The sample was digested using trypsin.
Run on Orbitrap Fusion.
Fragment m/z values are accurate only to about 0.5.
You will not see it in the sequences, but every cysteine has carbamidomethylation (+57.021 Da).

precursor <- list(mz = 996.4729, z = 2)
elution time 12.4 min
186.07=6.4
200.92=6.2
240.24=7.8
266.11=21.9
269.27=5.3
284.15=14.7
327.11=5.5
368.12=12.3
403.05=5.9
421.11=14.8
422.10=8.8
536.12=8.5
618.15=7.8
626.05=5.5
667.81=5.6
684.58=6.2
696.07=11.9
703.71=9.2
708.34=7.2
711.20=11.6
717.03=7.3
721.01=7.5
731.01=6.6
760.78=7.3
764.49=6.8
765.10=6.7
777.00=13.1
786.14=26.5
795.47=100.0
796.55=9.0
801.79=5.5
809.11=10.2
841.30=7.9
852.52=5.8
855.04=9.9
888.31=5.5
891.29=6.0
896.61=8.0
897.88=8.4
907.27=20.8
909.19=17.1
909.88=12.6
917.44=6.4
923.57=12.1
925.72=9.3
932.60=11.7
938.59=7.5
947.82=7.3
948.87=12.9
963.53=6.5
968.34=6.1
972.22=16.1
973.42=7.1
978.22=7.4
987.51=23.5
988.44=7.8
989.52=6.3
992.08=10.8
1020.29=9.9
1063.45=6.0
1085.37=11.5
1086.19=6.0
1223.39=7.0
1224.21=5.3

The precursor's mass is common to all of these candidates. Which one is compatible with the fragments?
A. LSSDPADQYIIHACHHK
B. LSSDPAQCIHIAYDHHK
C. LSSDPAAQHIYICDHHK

C
Match counts for b and y ions: 11 for A, 14 for B and 18 for C.

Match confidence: 99%
Annotation:
284.15  y_2
421.11  y_3
536.12  y_4
696.07  y_5
809.11  y_6
972.22  y_7
1085.37  y_8
711.20  y_11^2
795.47  y_13^2
896.61  y_15^2
200.92  b_2
907.27  b_9
1020.29  b_10
266.11  y_2-H2O
786.14  b_14^2 or y_13-H2O^2
987.51  prec-H2O^2
1086.19  y_8 13C